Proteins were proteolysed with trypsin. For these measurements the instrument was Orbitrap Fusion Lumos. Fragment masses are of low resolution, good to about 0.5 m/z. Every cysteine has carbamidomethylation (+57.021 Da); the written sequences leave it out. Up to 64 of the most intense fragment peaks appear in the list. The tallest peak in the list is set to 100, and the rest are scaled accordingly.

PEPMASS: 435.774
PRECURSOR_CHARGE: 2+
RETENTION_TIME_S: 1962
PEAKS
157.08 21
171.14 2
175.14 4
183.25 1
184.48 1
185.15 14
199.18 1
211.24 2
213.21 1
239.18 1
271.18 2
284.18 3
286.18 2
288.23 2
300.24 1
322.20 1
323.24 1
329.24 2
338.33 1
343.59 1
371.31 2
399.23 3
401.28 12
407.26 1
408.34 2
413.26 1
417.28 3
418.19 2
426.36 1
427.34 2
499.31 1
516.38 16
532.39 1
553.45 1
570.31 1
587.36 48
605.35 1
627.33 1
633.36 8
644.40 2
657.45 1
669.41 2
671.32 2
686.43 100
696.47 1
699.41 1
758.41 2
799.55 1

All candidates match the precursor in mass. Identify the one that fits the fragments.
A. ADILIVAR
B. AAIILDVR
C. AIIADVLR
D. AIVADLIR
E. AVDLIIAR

Candidate D. b and y ions matched to peaks: 6 for A, 3 for B, 7 for C, 11 for D and 6 for E.

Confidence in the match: 0.99
Peak assignments: 157.08 y1-18 or a2; 175.14 y1; 185.15 b2; 284.18 b3; 401.28 y3; 516.38 y4; 587.36 y5; 669.41 y6-17; 686.43 y6